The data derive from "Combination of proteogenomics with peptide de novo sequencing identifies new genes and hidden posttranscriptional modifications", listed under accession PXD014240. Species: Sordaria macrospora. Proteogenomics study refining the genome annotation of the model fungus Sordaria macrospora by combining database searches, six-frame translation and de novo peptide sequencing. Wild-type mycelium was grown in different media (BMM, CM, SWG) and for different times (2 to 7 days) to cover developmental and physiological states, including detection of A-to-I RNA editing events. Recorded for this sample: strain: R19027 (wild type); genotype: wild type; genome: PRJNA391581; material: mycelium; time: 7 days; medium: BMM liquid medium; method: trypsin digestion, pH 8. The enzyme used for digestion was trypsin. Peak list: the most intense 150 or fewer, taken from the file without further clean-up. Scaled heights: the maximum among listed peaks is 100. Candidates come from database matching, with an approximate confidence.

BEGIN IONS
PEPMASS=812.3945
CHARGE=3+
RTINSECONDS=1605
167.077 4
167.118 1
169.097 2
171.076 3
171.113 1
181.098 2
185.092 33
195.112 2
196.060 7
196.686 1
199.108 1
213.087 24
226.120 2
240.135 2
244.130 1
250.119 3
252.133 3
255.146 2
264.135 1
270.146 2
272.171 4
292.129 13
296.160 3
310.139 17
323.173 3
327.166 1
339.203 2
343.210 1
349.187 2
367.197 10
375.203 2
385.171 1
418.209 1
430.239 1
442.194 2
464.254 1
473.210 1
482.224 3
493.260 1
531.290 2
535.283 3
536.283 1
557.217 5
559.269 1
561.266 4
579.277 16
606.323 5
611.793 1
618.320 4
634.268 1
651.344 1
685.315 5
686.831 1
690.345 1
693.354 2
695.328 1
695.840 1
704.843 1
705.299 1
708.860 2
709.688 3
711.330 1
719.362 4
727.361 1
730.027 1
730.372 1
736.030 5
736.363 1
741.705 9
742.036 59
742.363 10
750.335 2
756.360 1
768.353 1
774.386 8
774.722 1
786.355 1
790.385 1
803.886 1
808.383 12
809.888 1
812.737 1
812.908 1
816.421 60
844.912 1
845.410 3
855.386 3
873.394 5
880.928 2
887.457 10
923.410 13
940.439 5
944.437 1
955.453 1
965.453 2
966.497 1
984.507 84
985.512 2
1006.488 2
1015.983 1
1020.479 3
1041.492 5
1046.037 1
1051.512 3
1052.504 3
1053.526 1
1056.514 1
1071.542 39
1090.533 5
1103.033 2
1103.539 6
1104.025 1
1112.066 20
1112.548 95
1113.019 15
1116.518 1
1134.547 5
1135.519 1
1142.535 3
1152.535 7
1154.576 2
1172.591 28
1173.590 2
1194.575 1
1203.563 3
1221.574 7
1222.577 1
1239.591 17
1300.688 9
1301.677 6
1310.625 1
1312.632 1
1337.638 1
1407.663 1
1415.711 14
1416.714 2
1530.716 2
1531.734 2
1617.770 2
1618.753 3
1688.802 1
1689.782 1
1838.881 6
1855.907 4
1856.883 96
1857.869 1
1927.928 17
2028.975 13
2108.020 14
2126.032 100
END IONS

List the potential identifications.
DPPPTAPAASDDKTSPAPTSTSAPR
Probability correct: 99%

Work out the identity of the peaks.
272.17 is y2, 343.21 is y3, 430.24 is y4, 531.29 is y5, 618.32 is y6, 719.36 is y7, 816.42 is y8, 887.46 is y9, 984.51 is y10, 1071.54 is y11, 1172.59 is y12, 1300.69 is y13, 1415.71 is y14, 1530.72 is y15, 1617.77 is y16, 1688.80 is y17, 844.91 is y17++, 1856.88 is y19, 1927.93 is y20, 2028.98 is y21, 2126.03 is y22, 741.71 is y23+++, 213.09 is b2, 310.14 is b3, 579.28 is b6, 255.15 is y2-NH3, 966.50 is y10-H2O, 1053.53 is y11-H2O, 1154.58 is y12-H2O, 1838.88 is y19-H2O, 955.45 is y20-H2O++, 1006.49 is y21-NH3++, 2108.02 is y22-H2O, 1103.03 is y23-H2O++, 1103.54 is y23-NH3++, 292.13 is b3-H2O, 561.27 is b6-H2O, 944.44 is b20-NH3++, 185.09 is a2, 167.12 is internal-PP-CO, 169.10 is internal-AP, 171.11 is internal-PT-CO, 181.10 is internal-PT-H2O, 195.11 is internal-PP, 199.11 is internal-PT, 240.14 is internal-APA, 244.13 is internal-DK, 252.13 is internal-PTA-H2O, 270.15 is internal-PTA, 296.16 is internal-PPT, 327.17 is internal-PAAS, 367.20 is internal-PPTA, 442.19 is internal-PAASD, 535.28 is internal-PPTAPA, 557.22 is internal-PAASDD, 536.28 is internal-PPTAPA 13C, 985.51 is y10 13C, 1173.59 is y12 13C, 1416.71 is y14 13C